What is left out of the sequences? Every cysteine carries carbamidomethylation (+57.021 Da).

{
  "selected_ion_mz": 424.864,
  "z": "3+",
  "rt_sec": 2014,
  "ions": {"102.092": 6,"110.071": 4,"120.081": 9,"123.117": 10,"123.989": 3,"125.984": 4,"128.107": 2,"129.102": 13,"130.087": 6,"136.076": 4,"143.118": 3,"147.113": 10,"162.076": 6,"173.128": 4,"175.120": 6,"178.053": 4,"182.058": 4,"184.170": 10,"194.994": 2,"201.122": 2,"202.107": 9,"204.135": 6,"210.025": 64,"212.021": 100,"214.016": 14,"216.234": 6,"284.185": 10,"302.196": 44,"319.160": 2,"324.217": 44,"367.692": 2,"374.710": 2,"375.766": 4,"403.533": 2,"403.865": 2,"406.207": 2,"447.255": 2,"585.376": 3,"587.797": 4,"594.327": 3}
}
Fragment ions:
mz,ion
147.113,y1+ +K
204.135,y2+ +G
319.160,y3+ +D
447.255,y4+ +K
594.327,y5+ +F
129.102,y1-H2O+
130.087,y1-NH3+
403.533,precursor-CH4SO+++
120.081,immonium F
403.865,precursor-CH4SO+++ isotope
Ranking: {"M[+15.9949]DSESLFKDGK": 0.90}
Mods: oxidation on M1 | Chemical formula: C53H85N13O21S | Theoretical neutral mass: 1271.5704 Da | Explained intensity: 13% | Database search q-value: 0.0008 | Source protein: Mannose-1-phosphate guanylyltransferase regulatory subunit alpha (Gmppa, Q922H4) | Location: 369-379 | Organism: Mus musculus | Precursor neutral mass: 1271.570 Da

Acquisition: The sample was obtained from Mus musculus. Sample conditions: strain: C57BL/6; material: jejunum enterocytes. The digest was prepared with trypsin. Ions fragmented via HCD.